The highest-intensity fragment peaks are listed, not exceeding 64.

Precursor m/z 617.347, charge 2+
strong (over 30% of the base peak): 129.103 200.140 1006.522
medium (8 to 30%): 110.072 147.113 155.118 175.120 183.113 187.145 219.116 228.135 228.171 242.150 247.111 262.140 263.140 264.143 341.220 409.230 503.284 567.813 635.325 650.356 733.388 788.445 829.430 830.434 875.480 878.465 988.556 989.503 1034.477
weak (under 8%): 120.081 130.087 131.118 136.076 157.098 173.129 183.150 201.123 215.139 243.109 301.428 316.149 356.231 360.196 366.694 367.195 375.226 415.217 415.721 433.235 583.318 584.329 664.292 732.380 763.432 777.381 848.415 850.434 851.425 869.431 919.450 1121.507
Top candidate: VKQDLFGALDK
Probability correct: 0.99
Other possibilities: none found
PTMs: none
Formula: C56H92N14O17
Cleavages seen: 9 of 10
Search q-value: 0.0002
Source protein: Hydroxyacyl-coenzyme A dehydrogenase, mitochondrial (hadh, Q6DI22)
Residues: 121-131
Order not shown by the fragments: G7-A8
Peak identities:
| m/z | ion |
|---|---|
| 147.113 | y1 |
| 262.140 | y2 |
| 375.226 | y3 |
| 503.284 | y5 |
| 650.356 | y6 |
| 763.432 | y7 |
| 878.465 | y8 |
| 1006.522 | y9 |
| 567.813 | y10²⁺ |
| 228.171 | b2 |
| 356.231 | b3 |
| 129.103 | y1-H2O |
| 130.087 | y1-NH3 |
| 989.503 | y9-NH3 |
| 242.150 | int. GAL |
| 120.081 | imm. F |
Looks chimeric with: NLLQNPSPYGVNHTVPPPEPHR (4+), giving y1 175.120, b2 228.135, b3 341.220, y3 409.230, b5 583.318, y5 635.325, y6 732.380, y7 829.430

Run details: organism=Danio rerio. Recorded for this sample: material: gastrointestinal tract. Peptides were produced with trypsin as the protease. Instrument and fragmentation method: Q Exactive HF, HCD.